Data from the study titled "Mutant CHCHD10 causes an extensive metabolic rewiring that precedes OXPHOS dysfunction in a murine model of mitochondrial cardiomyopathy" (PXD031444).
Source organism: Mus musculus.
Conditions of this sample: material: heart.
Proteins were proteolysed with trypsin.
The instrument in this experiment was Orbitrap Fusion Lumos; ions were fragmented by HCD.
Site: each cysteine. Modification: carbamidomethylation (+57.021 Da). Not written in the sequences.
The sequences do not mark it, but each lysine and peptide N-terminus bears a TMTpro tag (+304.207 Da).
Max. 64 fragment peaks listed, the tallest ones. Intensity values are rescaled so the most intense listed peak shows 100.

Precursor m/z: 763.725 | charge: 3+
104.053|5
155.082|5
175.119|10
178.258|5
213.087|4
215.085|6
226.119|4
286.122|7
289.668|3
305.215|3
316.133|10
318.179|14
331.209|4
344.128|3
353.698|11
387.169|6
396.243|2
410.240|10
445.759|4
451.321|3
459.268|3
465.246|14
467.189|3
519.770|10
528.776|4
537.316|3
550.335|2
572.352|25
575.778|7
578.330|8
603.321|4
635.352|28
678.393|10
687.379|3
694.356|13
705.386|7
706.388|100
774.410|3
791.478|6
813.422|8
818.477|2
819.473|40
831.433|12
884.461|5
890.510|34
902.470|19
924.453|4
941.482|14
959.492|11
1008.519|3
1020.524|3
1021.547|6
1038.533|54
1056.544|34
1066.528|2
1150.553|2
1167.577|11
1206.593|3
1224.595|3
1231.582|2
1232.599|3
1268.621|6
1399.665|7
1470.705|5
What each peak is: nothing assigned
Leading candidate: not identified
Neutral mass: 2288.153 Da